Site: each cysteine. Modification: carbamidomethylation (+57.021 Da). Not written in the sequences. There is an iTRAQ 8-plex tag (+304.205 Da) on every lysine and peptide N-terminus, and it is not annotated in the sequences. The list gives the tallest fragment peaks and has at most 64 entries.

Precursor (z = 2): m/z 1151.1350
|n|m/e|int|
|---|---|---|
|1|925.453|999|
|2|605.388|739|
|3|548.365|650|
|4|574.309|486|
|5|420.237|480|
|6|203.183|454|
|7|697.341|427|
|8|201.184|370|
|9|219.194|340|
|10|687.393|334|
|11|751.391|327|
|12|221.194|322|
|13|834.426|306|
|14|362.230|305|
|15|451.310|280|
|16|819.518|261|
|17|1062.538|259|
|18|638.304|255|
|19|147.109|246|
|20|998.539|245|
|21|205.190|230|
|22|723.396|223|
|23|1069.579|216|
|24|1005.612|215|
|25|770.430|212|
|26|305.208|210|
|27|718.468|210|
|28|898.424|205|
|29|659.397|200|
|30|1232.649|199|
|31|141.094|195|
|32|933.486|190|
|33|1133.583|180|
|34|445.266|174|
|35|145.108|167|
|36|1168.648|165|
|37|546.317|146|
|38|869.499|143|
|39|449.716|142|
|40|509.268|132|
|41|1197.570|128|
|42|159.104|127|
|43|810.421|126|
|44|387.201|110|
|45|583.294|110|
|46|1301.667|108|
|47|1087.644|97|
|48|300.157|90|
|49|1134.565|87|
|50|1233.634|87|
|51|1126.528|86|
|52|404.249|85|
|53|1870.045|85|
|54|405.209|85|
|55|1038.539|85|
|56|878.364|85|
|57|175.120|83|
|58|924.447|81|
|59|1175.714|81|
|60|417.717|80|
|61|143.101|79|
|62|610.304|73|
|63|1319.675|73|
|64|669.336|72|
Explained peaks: 305.21 intact tag; 362.23 b(1); 445.27 b(2)-CH4SO; 451.31 y(1); 509.27 b(2); 548.37 y(2); 574.31 b(3)-CH4SO; 605.39 y(3); 610.30 a(3); 638.30 b(3); 687.39 b(4)-CH4SO; 718.47 y(4); 723.40 a(4); 751.39 b(4); 819.52 y(5); 834.43 b(5)-CH4SO; 898.42 b(5); 933.49 b(6)-CH4SO; 1005.61 y(7); 1062.54 b(7)-CH4SO; 1087.64 y(8)-NH3; 1126.53 b(7); 1175.71 y(9); 1197.57 b(8); 1319.68 b(10)-CH4SO
Leading candidate: GM(+15.99)EIM(+15.99)VEAVSVTLGPK
Confidence: 0.99
Also possible: none found
PTMs: oxidation on M2 and oxidation on M5
Molecular formula: C86[13C]14H173N23[15N]2O31S2
Calculated mass: 2300.2581 Da
Backbone bonds with an ion: 13 of 15
From protein: Chaperonin GroEL, chloroplastic (groEL, A0T0H6)
Species: Phaeodactylum tricornutum
Measured neutral mass: 2300.255 Da
Order taken from the database: V6-E7, S10-V11

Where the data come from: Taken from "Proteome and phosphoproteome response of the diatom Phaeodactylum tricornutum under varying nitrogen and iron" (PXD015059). The material is from Phaeodactylum tricornutum. Conditions of this sample: material: cells. The protein sample was treated with trypsin for digestion. The instrument in this experiment was LTQ Orbitrap Velos.